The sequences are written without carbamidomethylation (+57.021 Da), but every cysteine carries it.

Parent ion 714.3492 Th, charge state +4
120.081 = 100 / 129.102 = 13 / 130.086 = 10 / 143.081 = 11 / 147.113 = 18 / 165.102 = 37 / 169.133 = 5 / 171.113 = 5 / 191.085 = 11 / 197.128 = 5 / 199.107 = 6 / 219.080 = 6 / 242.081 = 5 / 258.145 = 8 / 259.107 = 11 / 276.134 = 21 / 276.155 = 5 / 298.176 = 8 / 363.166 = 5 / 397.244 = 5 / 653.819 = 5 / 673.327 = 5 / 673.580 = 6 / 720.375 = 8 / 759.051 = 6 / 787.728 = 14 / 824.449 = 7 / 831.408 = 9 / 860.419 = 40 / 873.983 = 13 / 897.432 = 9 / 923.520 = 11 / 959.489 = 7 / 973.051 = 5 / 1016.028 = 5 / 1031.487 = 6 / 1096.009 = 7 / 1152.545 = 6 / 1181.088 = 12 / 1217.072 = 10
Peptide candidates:
1. FQSMSDQIINRIDEMGTRVDELEK [0.90]
Chemical formula: C119H196N34O43S2 | Error: +1.4 ppm | Explained intensity: 63% | From protein: Heat shock factor-binding protein 1 (LOC113493208, A0A7E5VEX7) | Order not fixed by the main ion series: F1-Q2, S5-D6, I9-D13, E14-L22
Peak labels: y1 at 147.113 | y2 at 276.155 | y11^2 at 653.819 | y16^2 at 959.489 | y17^2 at 1016.028 | y18^3 at 720.375 | y20^2 at 1181.088 | y20^3 at 787.728 | y21^3 at 831.408 | b2 at 276.134 | b3 at 363.166 | b22^3 at 860.419 | y1-H2O at 129.102 | y1-NH3 at 130.086 | y2-H2O at 258.145 | b2-NH3 at 259.107 | int. SM-CO at 191.085 | int. SM at 219.080 | imm F at 120.081

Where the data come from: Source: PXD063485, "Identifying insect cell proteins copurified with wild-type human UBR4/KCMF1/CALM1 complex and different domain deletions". Sample: Trichoplusia ni. Sample details: strain: High Five cells; material: purified recombinant human UBR4/KCMF1/CALM1 complex with copurified insect proteins; extract: HisTrap affinity and size-exclusion purification. The protein sample was treated with trypsin for digestion. Acquired on Orbitrap Exploris 480 with HCD.